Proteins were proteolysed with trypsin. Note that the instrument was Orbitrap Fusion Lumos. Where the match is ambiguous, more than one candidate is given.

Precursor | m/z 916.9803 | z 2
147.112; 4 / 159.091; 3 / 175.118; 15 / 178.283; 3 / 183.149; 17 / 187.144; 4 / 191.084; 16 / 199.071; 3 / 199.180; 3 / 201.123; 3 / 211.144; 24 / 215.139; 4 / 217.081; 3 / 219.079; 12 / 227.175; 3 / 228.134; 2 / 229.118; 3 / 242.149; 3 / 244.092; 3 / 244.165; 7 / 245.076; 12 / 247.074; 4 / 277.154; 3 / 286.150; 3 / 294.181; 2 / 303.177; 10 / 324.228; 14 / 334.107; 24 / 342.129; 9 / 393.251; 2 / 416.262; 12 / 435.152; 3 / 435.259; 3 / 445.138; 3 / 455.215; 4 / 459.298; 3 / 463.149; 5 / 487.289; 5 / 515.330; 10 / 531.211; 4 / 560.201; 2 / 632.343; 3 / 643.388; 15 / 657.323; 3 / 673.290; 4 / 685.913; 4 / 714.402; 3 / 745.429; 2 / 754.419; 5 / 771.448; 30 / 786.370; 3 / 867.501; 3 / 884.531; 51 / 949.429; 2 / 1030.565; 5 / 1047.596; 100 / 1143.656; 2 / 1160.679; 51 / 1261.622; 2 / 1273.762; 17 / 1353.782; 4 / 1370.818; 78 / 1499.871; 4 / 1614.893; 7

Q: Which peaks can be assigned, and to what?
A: 175.118: y1; 183.149: int. PL-CO; 191.084: a2; 199.180: int. LL-CO; 211.144: int. PL; 217.081: int. DE-CO; 219.079: b2; 227.175: int. LL; 228.134: int. QV; 242.149: int. LQ; 245.076: int. DE; 247.074: int. MD; 277.154: int. LY; 286.150: y2-NH3; 303.177: y2; 324.228: int. PLL; 334.107: b3; 342.129: int. DEP; 416.262: y3; 435.152: a4; 445.138: b4-H2O; 455.215: int. DEPL; 463.149: b4; 487.289: int. PLLY; 515.330: y4; 560.201: b5; 643.388: y5; 673.290: b6; 685.913: y11^2; 754.419: y6-NH3; 771.448: y6; 786.370: b7; 867.501: y7-NH3; 884.531: y7; 949.429: b8; 1030.565: y8-NH3; 1047.596: y8; 1143.656: y9-NH3; 1160.679: y9; 1273.762: y10; 1353.782: y11-NH3; 1370.818: y11; 1499.871: y12; 1614.893: y13

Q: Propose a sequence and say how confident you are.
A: SMDEPLLYLQQVLQR
Confidence in the match: 99%

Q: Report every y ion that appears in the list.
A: y1, y2, y3, y4, y5, y6, y7, y8, y9, y10, y11, y12 and y13.

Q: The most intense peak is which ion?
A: m/z 1047.596 = y8; the last 8 residues (YLQQVLQR), charge 1+.

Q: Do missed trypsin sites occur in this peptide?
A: No missed cleavages.

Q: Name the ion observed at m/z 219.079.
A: The peak at m/z 219.079 belongs to b2, i.e. the first 2 residues (SM), charge 1+.